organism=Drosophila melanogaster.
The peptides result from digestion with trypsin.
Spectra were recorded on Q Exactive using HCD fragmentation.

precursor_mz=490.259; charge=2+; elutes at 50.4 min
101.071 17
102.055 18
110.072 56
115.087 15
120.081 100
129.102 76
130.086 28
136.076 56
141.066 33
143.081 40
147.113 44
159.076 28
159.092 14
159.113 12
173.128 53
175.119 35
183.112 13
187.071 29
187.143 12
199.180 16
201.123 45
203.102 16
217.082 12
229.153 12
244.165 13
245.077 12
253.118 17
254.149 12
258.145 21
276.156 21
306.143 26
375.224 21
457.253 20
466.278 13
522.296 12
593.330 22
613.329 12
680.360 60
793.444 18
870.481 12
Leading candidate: ADISAFVEK, almost certain
Modified residues: none
Calculated monoisotopic mass: 978.5022 Da
Cleavages seen: 7 of 8
Residues the ladder does not order: A1-D2
Labelled peaks:
102.055  immonium E
120.081  immonium F
129.102  y1-H2O
130.086  y1-NH3
147.113  y1
159.076  a2
187.071  b2
258.145  y2-H2O
276.156  y2
306.143  SAF internal
375.224  y3
522.296  y4
593.330  y5
680.360  y6
793.444  y7